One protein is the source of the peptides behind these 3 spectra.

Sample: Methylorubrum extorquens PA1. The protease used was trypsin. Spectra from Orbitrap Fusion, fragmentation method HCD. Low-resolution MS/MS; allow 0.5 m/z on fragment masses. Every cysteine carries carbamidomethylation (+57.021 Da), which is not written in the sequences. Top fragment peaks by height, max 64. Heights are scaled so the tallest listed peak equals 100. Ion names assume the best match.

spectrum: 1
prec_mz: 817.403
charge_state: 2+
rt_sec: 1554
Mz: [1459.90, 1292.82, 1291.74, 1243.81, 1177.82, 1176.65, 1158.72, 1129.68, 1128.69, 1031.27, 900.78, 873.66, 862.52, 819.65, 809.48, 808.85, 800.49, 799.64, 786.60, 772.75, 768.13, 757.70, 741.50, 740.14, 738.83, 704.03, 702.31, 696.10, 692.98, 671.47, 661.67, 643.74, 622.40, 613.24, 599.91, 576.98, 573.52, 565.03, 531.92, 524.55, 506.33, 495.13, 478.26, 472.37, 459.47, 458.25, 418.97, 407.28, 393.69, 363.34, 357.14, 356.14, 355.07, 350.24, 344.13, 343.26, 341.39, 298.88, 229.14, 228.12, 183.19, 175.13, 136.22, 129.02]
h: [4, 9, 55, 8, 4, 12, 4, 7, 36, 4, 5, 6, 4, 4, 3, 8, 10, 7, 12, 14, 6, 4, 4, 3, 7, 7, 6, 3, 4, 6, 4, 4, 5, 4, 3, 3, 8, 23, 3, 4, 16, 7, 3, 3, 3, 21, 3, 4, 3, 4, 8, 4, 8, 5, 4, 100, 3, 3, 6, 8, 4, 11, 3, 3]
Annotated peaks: y3 (343.26), b12 (1291.74), y10 (1128.69), y10 2+ (565.03), y4 (458.25), b5 (506.33), y7 (772.75), b11 (1176.65), y1 (175.13), b12 M+1 (1292.82), y5 (573.52), y11 (1243.81), y10 M+1 (1129.68), y12 2+ (704.03), y14 2+ (768.13), y11 2+ (622.40), y8 (900.78), a4 (363.34), b11-H2O (1158.72), b11 M+1 (1177.82), b8 (862.52), immonium Y (136.22), a5 (478.26)
Putative peptide: VGAYDPMKAKDDPAR
P(correct): 99%

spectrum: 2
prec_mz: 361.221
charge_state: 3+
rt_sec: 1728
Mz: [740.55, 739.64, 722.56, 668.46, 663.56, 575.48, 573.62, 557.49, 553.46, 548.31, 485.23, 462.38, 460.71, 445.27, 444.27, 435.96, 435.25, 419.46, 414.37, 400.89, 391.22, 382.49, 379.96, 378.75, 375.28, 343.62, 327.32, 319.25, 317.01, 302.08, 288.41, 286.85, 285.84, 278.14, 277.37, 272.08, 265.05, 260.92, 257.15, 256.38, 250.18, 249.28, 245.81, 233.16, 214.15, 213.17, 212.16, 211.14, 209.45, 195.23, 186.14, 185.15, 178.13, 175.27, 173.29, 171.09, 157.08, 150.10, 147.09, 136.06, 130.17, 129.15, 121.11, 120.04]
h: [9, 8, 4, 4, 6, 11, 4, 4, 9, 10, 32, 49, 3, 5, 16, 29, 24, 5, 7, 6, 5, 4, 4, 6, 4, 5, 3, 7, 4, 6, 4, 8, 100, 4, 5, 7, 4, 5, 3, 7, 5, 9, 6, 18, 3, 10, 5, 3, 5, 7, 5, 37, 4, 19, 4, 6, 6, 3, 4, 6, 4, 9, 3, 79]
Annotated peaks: y5 2+ (285.84), a2 (185.15), y9 2+ (485.23), y8 2+ (435.25), y1 (175.27), b2 (213.17), y5-NH3 (553.46)
Putative peptide: IVIADARAPR
P(correct): 99%

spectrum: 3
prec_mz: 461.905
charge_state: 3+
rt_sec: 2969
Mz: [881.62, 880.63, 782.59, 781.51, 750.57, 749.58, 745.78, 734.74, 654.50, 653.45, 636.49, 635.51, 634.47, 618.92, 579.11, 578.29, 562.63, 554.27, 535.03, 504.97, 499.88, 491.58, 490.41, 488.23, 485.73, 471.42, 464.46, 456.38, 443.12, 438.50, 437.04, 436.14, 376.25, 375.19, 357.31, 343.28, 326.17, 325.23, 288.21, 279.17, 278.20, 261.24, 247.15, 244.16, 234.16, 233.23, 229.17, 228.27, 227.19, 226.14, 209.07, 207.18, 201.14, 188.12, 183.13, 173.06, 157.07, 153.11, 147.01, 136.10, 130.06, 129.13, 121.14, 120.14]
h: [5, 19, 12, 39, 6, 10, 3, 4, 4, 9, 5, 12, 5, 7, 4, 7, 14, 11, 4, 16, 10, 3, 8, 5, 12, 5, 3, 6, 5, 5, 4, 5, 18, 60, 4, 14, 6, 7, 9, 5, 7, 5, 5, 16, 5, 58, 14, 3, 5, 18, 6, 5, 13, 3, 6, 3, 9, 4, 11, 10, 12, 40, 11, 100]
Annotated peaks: immonium F (120.14), y3 (375.19), a2 (233.23), y1-H2O (129.13), y7 (781.51), y8 (880.63), y9 2+ (504.97), y10 2+ (562.63), y7 M+1 (782.59), y5-H2O (635.51), y1 (147.01), immonium Y (136.10), y5 (653.45), y4 (490.41), y11 2+ (618.92), y2 (278.20), y8 M+1 (881.62), y5-H2O M+1 (636.49), y5 M+1 (654.50), y4 M+1 (491.58)
Putative peptide: FIDKVGAYDPMK
P(correct): 99%

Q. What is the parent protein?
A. Small ribosomal subunit protein bS16 (rpsP, A9W0G1).

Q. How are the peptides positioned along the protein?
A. IVIADARAPR (20-29), FIDKVGAYDPMK (33-44), VGAYDPMKAKDDPAR (37-51).

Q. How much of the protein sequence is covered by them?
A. The covered part amounts to 29 of 120 residues (24%).